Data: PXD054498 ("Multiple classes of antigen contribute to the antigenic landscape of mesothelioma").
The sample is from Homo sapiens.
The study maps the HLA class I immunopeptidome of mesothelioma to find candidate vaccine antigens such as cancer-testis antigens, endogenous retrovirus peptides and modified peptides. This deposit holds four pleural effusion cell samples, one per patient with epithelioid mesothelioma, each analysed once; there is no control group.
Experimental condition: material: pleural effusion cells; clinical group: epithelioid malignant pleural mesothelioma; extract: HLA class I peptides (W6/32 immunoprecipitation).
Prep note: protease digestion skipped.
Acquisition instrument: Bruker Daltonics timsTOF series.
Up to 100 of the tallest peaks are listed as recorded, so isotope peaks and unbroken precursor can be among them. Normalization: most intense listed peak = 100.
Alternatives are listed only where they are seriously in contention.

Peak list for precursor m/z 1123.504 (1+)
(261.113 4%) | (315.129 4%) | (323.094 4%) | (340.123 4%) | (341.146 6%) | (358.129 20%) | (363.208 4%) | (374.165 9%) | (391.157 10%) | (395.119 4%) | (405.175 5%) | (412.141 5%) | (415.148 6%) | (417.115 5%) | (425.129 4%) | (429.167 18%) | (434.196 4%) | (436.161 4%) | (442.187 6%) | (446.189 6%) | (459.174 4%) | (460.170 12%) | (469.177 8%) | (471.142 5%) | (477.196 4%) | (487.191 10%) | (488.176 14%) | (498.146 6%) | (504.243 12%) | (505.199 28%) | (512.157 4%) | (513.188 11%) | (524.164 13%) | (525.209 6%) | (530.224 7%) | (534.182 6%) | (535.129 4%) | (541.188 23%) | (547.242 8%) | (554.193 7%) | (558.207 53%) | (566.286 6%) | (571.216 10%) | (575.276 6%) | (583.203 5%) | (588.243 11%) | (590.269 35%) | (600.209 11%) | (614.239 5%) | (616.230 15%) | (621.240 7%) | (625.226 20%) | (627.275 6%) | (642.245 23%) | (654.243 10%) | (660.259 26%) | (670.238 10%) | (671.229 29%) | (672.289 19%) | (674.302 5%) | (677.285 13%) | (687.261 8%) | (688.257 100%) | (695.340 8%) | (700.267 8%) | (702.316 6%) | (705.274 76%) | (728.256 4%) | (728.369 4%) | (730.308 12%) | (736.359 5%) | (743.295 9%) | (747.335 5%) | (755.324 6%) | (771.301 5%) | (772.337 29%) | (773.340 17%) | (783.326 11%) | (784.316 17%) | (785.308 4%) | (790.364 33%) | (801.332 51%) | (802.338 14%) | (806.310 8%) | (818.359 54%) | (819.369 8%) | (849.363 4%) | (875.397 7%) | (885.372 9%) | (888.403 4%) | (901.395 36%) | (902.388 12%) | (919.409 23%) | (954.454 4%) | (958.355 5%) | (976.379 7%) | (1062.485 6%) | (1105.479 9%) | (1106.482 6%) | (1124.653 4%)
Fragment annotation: y4 at 566.286, y5 +E at 695.340, b3 +AEN at 315.129, b4 +N at 429.167, b5 +E at 558.207, b6 +F at 705.274, b7 +I at 818.359, b8 +T at 919.409, b4-NH3 at 412.141, b5-NH3 at 541.188, b6-H2O at 687.261, b6-NH3 at 688.257, b7-NH3 at 801.332, b8-H2O at 901.395, a6 at 677.285, a7 at 790.364, parent-H2O at 1105.479, internal ENN-H2O at 340.123, internal ENN at 358.129, internal NEF at 391.157, internal NEFI at 504.243, internal NNEF at 505.199, b7-NH3 13C at 802.338, b7 13C at 819.369, b8-H2O 13C at 902.388, parent-H2O 13C at 1106.482
Likeliest peptide: AENNEFITW [0.99]
Modifications: none; Theoretical neutral mass: 1122.4982 Da; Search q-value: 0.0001; Protein: Ras GTPase-activating-like protein IQGAP1 (IQGAP1, P46940)